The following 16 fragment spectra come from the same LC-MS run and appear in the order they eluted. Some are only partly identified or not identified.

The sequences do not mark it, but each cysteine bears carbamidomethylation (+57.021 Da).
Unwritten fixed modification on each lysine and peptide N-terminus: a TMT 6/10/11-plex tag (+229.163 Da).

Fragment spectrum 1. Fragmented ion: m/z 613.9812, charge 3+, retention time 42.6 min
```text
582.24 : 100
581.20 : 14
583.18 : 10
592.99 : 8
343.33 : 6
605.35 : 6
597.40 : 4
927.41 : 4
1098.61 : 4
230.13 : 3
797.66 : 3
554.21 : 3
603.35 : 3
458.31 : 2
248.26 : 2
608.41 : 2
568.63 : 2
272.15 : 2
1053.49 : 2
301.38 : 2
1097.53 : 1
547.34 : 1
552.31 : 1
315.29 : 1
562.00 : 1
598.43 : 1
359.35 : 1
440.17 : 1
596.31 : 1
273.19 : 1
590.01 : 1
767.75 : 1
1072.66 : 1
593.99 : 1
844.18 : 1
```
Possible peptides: none found

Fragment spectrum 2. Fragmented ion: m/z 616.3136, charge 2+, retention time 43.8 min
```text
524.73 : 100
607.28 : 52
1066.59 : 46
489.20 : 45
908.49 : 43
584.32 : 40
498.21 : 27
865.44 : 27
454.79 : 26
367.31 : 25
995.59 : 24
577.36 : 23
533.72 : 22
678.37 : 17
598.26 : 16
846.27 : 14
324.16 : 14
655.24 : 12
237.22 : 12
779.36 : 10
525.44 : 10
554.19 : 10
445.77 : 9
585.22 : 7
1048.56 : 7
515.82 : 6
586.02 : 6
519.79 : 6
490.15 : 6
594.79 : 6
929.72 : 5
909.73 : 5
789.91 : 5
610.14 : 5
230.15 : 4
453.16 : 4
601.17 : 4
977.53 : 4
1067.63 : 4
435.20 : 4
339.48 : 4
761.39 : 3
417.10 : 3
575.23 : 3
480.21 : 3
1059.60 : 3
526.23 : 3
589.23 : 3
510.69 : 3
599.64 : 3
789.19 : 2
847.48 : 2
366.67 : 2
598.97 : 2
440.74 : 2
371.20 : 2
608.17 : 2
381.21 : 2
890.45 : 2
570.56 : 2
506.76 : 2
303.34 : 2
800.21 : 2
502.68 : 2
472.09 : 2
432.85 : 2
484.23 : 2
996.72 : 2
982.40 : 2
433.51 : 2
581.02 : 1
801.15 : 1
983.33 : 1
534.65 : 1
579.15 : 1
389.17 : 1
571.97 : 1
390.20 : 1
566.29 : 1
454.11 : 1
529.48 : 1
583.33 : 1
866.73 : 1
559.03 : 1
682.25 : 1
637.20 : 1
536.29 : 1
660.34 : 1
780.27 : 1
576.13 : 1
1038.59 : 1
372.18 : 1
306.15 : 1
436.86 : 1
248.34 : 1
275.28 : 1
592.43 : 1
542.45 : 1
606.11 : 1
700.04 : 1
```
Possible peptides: no confident match

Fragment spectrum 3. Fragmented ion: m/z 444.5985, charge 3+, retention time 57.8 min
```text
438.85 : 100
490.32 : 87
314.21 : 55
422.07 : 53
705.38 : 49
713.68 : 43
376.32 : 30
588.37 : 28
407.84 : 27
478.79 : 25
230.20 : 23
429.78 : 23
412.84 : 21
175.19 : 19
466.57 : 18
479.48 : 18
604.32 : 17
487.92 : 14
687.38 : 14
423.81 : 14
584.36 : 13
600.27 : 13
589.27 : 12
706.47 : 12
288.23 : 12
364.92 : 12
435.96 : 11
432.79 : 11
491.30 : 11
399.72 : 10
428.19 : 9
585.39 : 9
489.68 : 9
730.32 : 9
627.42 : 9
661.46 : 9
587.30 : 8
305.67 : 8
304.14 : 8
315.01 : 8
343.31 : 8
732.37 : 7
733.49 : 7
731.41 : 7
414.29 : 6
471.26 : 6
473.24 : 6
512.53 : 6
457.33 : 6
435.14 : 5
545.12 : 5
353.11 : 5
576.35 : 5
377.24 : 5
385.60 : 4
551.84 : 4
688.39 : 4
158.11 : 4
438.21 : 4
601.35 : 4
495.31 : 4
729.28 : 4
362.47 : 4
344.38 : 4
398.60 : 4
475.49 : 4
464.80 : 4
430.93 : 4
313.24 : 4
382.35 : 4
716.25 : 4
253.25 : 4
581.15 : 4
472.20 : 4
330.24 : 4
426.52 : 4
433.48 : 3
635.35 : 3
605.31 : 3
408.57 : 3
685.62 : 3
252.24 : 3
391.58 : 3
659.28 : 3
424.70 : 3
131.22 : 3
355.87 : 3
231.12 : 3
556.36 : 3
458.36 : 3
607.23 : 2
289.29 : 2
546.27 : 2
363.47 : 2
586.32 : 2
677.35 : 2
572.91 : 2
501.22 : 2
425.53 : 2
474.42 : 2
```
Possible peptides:
1. IGGFTHNK	probable
Mods: only the fixed ones
Bonds covered: 6 of 7
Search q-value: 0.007
Peak annotations: 314.21 y3²⁺, 343.31 b1, 364.92 y4²⁺, 376.32 y1, 377.24 y1 isotope, 412.84 b6-H2O²⁺, 422.07 b6²⁺, 457.33 b3, 458.36 b3 isotope, 478.79 b7²⁺, 490.32 y2, 491.30 y2 isotope, 604.32 b4, 605.31 b4 isotope, 627.42 y3, 705.38 b5, 706.47 b5 isotope

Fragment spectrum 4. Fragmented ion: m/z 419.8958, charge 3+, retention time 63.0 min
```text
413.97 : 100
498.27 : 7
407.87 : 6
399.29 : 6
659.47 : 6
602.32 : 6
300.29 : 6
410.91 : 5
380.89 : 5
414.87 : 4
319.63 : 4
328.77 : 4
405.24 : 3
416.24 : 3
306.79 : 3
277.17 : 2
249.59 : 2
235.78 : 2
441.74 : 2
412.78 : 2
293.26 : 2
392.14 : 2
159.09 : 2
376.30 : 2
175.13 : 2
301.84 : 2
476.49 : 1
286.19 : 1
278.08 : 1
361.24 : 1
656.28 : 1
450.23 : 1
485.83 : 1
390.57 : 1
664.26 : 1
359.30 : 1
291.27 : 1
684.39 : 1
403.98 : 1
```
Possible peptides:
1. MHTGWGALR	probable
Mods: only the fixed ones
Bonds covered: 4 of 8
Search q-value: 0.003
Peak annotations: 249.59 b2²⁺, 300.29 b3²⁺, 319.63 b4-H2O²⁺, 328.77 b4²⁺, 380.89 y7²⁺, 413.97 precursor-H2O³⁺, 416.24 y4, 498.27 b2, 602.32 y5, 659.47 y6

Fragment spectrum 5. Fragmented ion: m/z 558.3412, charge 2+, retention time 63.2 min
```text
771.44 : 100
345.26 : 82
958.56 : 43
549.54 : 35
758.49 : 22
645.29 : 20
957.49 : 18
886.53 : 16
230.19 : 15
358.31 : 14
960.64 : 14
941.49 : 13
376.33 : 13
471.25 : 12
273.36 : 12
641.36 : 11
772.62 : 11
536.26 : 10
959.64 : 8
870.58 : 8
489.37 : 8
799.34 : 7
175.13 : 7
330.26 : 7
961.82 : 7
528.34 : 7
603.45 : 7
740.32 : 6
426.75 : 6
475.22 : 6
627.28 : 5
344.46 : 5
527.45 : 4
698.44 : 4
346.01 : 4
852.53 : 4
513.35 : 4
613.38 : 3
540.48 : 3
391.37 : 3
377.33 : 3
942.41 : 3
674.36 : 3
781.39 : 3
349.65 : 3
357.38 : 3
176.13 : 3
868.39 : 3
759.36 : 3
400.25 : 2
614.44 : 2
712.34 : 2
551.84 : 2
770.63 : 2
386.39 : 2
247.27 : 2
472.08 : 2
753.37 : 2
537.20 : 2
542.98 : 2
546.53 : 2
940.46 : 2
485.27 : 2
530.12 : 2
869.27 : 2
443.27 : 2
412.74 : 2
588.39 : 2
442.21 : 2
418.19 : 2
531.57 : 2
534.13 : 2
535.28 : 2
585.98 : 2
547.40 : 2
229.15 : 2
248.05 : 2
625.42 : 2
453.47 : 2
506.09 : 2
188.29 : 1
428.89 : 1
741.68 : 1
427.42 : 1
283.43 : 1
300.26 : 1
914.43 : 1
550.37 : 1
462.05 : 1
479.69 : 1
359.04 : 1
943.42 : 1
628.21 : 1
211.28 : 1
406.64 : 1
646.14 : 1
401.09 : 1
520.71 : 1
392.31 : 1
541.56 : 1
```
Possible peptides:
1. QLGLGTAAR	confident
Mods: only the fixed ones
Bonds covered: 8 of 8
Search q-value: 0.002
Peak annotations: 175.13 y1, 330.26 a1, 358.31 b1, 400.25 y4-H2O, 471.25 b2, 472.08 b2 isotope, 475.22 y5, 528.34 b3, 549.54 precursor-H2O²⁺, 613.38 a4, 627.28 y7-H2O, 628.21 y7-H2O isotope, 641.36 b4, 645.29 y7, 646.14 y7 isotope, 698.44 b5, 740.32 y8-H2O, 758.49 y8, 759.36 y8 isotope, 771.44 a6, 781.39 b6-H2O, 799.34 b6, 852.53 b7-H2O, 870.58 b7, 941.49 b8, 942.41 b8 isotope

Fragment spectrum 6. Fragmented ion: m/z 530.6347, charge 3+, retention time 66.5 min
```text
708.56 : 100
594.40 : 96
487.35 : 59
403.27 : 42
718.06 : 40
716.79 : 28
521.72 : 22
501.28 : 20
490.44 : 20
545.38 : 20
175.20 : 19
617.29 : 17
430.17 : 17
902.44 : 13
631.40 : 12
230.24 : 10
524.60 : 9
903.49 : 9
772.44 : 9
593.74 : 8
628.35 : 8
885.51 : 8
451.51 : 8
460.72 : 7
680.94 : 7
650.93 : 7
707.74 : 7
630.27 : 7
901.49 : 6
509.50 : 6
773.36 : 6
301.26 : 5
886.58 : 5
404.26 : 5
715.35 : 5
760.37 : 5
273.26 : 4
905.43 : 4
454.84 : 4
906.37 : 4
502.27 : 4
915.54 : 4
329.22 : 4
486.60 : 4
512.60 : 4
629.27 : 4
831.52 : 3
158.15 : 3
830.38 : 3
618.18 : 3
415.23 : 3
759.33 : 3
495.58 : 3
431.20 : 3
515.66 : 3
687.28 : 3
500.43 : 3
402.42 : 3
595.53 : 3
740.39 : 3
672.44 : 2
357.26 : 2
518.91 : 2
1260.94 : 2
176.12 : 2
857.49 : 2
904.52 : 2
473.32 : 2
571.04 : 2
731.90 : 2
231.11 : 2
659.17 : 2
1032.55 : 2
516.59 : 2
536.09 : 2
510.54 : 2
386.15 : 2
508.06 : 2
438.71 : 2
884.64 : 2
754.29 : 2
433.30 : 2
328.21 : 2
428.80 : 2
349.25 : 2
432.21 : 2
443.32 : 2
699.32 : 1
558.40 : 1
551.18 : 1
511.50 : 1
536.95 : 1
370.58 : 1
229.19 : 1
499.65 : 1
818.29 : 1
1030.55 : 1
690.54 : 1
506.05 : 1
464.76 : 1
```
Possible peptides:
1. VGDKDVDLDR	confident
Mods: only the fixed ones
Bonds covered: 7 of 9
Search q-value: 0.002
Peak annotations: 158.15 y1-NH3, 175.20 y1, 301.26 a1, 329.22 b1, 403.27 y3, 404.26 y3 isotope, 430.17 b4²⁺, 487.35 b5²⁺, 501.28 b3, 502.27 b3 isotope, 524.60 precursor-H2O³⁺, 545.38 y7²⁺, 594.40 b7²⁺, 617.29 y5, 618.18 y5 isotope, 631.40 y9²⁺, 650.93 b8²⁺, 708.56 b9²⁺

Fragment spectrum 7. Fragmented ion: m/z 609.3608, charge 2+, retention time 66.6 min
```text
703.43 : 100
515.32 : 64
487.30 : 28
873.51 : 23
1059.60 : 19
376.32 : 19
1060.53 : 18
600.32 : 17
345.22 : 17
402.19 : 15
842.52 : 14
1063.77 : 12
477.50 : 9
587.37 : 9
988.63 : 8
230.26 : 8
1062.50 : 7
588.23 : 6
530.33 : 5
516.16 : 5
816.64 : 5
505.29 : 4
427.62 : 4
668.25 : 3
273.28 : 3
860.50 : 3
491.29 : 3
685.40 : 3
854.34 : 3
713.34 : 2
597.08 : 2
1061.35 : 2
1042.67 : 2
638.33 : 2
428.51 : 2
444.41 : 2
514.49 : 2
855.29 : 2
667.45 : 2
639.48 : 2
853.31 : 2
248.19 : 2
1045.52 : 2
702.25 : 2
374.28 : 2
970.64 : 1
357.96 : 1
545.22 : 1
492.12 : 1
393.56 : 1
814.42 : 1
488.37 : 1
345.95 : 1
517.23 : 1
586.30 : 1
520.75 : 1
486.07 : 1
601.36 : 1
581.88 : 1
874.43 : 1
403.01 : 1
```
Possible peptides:
1. DGLPTEK	likely
Peak annotations: 345.22 b1, 376.32 y1, 402.19 b2, 403.01 b2 isotope, 487.30 a3 or y2-H2O, 505.29 y2, 515.32 b3, 516.16 b3 isotope, 600.32 precursor-H2O²⁺, 703.43 y4, 713.34 b5, 816.64 y5, 842.52 b6, 873.51 y6, 874.43 y6 isotope

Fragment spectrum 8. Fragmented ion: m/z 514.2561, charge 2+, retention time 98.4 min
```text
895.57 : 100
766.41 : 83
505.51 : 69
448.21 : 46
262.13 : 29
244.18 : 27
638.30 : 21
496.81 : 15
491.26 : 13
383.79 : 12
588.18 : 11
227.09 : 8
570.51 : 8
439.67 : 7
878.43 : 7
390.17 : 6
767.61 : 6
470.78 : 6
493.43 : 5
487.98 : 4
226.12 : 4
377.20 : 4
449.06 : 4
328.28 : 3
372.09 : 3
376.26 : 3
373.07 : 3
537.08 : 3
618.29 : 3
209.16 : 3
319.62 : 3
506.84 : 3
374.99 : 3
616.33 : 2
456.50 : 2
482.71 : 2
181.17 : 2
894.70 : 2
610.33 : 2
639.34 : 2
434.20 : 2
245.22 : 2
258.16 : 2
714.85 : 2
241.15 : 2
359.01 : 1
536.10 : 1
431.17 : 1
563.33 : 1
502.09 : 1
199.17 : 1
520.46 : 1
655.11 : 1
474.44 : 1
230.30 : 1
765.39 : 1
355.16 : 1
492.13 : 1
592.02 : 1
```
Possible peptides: no peptide assigned

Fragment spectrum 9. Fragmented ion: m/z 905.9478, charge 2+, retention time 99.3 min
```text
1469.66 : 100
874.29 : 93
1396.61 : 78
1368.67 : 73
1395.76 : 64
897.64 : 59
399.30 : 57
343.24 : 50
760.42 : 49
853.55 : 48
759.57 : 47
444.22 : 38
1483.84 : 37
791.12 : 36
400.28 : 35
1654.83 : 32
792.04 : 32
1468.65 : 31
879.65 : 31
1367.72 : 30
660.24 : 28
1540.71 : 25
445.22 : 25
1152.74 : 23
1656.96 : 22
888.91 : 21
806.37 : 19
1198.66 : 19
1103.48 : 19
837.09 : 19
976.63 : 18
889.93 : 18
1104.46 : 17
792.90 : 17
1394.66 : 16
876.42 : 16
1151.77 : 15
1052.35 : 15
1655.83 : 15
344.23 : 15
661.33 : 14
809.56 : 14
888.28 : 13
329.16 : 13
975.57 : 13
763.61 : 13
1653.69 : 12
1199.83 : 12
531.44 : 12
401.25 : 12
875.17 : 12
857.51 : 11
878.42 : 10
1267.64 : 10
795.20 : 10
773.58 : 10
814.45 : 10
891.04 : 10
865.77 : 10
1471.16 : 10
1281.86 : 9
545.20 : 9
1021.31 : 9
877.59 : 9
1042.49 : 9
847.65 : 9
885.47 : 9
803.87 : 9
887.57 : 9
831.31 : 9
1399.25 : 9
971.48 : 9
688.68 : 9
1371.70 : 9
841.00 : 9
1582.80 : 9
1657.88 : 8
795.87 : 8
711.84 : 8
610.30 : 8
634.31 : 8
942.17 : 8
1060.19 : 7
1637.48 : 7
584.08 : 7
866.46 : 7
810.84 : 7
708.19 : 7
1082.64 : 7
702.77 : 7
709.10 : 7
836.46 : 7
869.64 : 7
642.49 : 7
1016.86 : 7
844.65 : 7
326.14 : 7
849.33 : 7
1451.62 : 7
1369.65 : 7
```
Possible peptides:
1. VDSEMLAQYSDAPR	probable
Mods: only the fixed ones
Bonds covered: 9 of 13
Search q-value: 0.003
Peak annotations: 326.14 y3-NH3, 329.16 b1, 343.24 y3, 444.22 b2, 531.44 b3, 545.20 y5, 642.49 b4-H2O, 660.24 b4, 661.33 b4 isotope, 708.19 y6, 791.12 b5, 836.46 y7, 876.42 a6, 975.57 b7, 1103.48 b8, 1151.77 y10, 1367.72 y12, 1451.62 b11-NH3, 1468.65 b11

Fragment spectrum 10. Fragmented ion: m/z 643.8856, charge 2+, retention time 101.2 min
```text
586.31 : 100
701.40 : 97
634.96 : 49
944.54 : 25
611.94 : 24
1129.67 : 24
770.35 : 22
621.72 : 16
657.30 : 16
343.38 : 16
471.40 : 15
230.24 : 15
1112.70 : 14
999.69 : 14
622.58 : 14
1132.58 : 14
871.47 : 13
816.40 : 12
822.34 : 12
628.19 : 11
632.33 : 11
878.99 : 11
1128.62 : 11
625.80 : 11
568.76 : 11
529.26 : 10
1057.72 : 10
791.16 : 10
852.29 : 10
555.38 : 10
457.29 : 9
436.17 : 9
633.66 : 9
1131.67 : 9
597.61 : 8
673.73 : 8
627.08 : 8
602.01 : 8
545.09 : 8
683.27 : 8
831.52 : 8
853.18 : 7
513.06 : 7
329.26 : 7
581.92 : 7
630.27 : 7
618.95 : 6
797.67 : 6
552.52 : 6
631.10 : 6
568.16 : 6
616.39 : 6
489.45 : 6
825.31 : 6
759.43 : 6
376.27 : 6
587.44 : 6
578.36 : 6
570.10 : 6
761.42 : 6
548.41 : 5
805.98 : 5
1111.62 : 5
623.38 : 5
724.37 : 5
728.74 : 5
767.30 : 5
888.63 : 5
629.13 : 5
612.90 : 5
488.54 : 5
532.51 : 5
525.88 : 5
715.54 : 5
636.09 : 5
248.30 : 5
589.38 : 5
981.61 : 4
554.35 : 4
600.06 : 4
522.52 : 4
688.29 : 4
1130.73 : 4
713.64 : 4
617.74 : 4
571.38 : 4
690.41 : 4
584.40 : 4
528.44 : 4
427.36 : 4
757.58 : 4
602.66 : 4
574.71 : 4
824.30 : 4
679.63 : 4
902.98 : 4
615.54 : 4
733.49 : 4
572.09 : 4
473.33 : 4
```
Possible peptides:
1. LQDALTQLR	confident
Mods: only the fixed ones
Bonds covered: 8 of 8
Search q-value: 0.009
Peak annotations: 343.38 b1, 471.40 b2, 586.31 b3, 587.44 b3 isotope, 634.96 precursor-H2O²⁺, 657.30 b4, 701.40 y6, 770.35 b5, 816.40 y7, 871.47 b6, 944.54 y8, 981.61 b7-H2O, 999.69 b7, 1112.70 b8

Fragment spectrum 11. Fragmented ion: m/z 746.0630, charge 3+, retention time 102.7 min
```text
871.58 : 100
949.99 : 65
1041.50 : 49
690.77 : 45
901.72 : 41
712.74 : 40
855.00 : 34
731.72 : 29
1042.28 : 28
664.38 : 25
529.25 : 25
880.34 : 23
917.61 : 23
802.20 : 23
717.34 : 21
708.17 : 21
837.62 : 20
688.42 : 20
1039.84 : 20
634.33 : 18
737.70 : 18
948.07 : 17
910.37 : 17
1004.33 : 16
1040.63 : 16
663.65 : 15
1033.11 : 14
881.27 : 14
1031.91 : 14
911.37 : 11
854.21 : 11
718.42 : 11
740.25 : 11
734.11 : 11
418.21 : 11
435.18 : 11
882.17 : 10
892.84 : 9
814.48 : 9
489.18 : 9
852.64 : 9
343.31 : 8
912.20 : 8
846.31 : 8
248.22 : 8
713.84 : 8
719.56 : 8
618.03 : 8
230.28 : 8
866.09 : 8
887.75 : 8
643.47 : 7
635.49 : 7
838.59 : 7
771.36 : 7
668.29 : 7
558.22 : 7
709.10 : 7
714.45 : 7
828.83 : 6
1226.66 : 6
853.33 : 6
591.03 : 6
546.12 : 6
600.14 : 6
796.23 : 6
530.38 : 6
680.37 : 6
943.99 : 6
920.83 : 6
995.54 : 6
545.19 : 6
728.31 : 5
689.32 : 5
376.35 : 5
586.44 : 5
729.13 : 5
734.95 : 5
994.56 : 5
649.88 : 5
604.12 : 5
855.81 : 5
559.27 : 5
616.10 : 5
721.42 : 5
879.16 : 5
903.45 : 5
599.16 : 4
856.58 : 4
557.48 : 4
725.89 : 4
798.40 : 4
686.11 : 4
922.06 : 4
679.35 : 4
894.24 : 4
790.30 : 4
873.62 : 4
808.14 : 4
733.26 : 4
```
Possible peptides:
1. LADRPTQWEYLAQPYR	probable
Mods: only the fixed ones
Bonds covered: 7 of 15
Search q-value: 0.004
Peak annotations: 343.31 b1 or b4²⁺, 418.21 y3-NH3, 435.18 y3, 529.25 b3, 530.38 b3 isotope, 634.33 y5, 635.49 y5 isotope, 740.25 precursor-H2O³⁺, 802.20 b11²⁺, 837.62 b12²⁺, 854.21 y13²⁺, 901.72 b13²⁺, 910.37 y7, 911.37 y7 isotope, 949.99 b14²⁺, 994.56 b7-NH3, 1031.91 b15²⁺

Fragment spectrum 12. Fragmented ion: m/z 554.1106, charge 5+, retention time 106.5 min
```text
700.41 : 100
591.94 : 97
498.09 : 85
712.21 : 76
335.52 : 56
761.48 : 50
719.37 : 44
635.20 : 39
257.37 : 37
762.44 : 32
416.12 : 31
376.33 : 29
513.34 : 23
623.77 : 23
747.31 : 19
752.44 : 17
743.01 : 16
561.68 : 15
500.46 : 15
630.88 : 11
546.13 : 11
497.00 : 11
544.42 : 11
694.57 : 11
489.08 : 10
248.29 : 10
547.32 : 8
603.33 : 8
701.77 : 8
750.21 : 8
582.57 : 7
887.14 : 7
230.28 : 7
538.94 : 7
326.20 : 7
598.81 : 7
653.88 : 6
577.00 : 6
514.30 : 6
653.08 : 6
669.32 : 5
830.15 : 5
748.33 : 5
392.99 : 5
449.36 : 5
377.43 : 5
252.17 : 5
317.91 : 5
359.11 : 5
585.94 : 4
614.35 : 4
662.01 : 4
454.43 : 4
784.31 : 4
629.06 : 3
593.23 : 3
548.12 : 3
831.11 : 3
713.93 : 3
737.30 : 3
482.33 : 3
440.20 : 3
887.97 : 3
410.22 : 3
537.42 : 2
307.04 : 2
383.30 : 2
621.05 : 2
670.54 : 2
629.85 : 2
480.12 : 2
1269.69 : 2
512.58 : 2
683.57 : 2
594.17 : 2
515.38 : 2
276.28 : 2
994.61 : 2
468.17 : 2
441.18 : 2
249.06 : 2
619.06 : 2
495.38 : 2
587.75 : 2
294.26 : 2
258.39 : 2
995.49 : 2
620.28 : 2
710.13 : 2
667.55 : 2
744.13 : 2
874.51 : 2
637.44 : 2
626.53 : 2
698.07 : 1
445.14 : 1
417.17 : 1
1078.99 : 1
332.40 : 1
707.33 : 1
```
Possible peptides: unknown

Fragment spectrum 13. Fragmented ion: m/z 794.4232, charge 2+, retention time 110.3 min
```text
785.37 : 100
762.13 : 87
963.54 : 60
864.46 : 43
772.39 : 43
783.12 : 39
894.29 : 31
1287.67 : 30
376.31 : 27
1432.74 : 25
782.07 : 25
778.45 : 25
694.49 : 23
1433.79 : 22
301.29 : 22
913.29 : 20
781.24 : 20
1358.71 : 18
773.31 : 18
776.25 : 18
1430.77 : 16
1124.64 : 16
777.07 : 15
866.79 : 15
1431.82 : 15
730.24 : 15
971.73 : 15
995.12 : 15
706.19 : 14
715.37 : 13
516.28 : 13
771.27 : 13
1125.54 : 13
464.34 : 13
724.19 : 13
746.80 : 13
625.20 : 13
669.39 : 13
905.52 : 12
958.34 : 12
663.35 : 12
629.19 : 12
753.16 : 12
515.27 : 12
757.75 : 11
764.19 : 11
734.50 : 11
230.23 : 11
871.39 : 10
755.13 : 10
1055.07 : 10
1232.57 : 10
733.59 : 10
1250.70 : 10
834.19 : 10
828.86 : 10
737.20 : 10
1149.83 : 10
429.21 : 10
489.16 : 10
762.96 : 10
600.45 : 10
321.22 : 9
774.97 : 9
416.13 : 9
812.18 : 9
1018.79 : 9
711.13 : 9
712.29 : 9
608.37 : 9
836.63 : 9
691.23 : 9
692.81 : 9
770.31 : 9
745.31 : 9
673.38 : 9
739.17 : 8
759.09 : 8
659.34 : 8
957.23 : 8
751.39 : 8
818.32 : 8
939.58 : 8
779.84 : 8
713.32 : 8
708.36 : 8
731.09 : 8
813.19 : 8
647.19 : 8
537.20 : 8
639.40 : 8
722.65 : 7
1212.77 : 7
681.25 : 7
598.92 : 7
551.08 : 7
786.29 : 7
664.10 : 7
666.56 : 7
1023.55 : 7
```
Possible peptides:
1. AYTEGLVWTYR	confident
Mods: only the fixed ones
Bonds covered: 8 of 10
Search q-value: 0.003
Peak annotations: 301.29 b1, 321.22 y2-NH3, 464.34 b2, 625.20 y4, 666.56 a4, 694.49 b4, 751.39 b5, 785.37 precursor-H2O²⁺, 864.46 b6, 963.54 b7, 1023.55 y8, 1124.64 y9, 1125.54 y9 isotope, 1250.70 b9, 1287.67 y10

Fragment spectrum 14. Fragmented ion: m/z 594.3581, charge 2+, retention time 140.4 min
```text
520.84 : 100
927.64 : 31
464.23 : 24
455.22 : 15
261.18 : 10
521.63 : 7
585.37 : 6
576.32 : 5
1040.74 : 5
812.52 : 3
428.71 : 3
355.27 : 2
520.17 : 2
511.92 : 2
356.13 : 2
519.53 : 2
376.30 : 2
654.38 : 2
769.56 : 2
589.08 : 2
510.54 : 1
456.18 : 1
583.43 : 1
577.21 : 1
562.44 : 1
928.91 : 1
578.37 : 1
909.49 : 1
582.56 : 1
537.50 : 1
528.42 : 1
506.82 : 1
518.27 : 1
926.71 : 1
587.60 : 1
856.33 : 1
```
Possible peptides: no reliable match

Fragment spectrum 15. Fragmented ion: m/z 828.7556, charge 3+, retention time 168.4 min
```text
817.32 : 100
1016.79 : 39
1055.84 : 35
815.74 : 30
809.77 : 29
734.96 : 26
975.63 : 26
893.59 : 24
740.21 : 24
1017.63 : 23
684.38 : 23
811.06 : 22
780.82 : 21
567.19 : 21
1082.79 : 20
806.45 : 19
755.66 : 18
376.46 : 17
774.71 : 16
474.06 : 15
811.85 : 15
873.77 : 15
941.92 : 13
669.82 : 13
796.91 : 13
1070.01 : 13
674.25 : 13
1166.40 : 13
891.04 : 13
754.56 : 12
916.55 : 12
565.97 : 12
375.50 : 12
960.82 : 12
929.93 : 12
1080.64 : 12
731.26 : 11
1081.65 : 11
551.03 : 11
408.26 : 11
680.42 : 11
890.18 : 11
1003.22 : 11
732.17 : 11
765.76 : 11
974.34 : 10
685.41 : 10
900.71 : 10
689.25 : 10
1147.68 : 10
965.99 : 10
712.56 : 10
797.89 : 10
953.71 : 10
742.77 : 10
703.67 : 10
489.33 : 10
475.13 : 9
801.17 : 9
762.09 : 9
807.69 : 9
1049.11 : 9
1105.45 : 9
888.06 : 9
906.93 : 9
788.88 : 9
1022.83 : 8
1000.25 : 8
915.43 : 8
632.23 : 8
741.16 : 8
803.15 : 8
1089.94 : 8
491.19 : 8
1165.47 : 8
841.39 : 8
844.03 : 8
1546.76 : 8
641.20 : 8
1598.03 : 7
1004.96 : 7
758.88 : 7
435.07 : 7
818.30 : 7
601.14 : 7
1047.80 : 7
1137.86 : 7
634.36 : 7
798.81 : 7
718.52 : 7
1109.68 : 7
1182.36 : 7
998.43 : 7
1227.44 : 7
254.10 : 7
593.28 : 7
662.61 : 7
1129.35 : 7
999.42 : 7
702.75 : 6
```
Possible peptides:
1. LDILCATPGSFGMGLDMTSLR	probable
Mods: only the fixed ones
Bonds covered: 8 of 20
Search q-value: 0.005
Peak annotations: 684.38 b4, 685.41 b4 isotope, 702.75 b11²⁺, 731.26 b12²⁺, 734.96 y14²⁺, 796.91 b13²⁺, 817.32 y7-H2O, 818.30 y7-H2O isotope, 915.43 b6, 998.43 b7-H2O, 1016.79 b7, 1017.63 b7 isotope, 1055.84 b18²⁺, 1080.64 y10, 1089.94 b19-H2O²⁺, 1227.44 y11

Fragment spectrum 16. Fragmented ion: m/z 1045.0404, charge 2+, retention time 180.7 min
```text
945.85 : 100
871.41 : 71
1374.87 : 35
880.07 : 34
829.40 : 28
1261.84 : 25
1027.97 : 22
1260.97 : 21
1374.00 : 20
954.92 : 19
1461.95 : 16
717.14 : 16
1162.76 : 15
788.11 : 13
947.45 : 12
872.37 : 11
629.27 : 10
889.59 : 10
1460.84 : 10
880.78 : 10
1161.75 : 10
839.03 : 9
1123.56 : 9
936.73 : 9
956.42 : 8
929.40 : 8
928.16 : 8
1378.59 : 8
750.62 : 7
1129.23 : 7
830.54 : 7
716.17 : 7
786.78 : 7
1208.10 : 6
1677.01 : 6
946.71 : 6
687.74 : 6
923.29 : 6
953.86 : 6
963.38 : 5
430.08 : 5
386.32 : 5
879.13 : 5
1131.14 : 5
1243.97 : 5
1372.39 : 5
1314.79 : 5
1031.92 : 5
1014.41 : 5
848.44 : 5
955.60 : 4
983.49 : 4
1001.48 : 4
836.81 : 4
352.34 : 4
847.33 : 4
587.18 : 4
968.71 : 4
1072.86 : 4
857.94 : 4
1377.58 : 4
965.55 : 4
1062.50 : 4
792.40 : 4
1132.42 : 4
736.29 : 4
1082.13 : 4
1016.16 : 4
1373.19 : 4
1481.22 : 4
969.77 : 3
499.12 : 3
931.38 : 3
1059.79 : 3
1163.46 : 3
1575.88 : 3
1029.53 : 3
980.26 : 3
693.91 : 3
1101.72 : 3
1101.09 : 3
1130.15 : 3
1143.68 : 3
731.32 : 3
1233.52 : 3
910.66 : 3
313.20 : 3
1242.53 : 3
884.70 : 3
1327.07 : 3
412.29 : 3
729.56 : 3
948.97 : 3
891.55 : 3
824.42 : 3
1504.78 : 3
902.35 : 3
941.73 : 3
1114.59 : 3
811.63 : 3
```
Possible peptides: not identified

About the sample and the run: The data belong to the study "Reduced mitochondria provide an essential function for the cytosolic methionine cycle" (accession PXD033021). The sample under study is from Paratrimastix pyriformis. Enzymatic digestion was performed using trypsin. How were the spectra acquired? On Orbitrap Fusion, using CID. Expect fragment mass errors of up to 0.5 m/z.